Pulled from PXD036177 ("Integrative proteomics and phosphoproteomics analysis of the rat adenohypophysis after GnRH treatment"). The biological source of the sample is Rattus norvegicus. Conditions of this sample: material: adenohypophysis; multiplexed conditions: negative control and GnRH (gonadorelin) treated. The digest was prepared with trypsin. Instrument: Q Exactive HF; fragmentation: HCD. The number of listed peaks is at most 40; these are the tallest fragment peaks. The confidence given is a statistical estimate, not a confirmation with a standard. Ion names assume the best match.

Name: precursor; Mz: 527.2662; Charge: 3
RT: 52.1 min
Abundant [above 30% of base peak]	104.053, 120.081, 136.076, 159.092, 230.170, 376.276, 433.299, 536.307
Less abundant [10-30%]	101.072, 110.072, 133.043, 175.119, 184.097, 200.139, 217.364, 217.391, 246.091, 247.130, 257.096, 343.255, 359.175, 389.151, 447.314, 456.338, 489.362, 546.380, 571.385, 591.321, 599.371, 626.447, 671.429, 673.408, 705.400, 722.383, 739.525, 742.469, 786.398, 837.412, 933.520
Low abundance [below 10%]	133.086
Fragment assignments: 376.276 -> y1 +K[TMT6plex], 536.307 -> y2 +C[Carbamidomethyl], 722.383 -> y3 +W, 837.412 -> y4 +D, 389.151 -> b3 +[Acetyl]-TMN, 257.096 -> b2-H2O, 359.175 -> MNL internal, 101.072 -> Imm-Q, 104.053 -> Imm-M, 133.043 -> Imm-C(cam), 159.092 -> Imm-W, 230.170 -> tag ion
Call: [Acetyl]-TMNLLQDWC[Carbamidomethyl]K[TMT6plex]
Certainty: confident, 99%
Close rivals: none in contention
Calculated mass: 1578.7737 Da
Backbone bonds with an ion: 5 of 9
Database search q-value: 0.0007
Stretches of unproven order: T1-N3, L4-Q6